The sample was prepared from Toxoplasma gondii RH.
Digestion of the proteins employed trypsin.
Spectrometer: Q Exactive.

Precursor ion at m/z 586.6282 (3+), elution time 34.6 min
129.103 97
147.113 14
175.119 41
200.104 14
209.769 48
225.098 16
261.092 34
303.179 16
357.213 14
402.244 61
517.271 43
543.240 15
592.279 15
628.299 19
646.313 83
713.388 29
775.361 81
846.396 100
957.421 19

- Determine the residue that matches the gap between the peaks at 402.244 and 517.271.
  The observed gap, 115.027, agrees with the residue mass of aspartate (D), 115.027.

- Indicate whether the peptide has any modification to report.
  None to report.

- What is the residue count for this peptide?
  16 residues long.

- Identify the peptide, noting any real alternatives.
  LKDPSTAAQAEEDVQR
Probability correct: 98%

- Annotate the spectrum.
  y7 = 846.40 | y5 = 646.31 | y6 = 775.36 | y3 = 402.24 | y4 = 517.27 | y1 = 175.12 | b7 = 713.39 | y8-NH3 = 957.42 | y5-H2O = 628.30 | y2 = 303.18 | b3 = 357.21 | int(AQ) = 200.10

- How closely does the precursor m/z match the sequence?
  The calculated m/z is 586.6270, so the error is +2.1 ppm.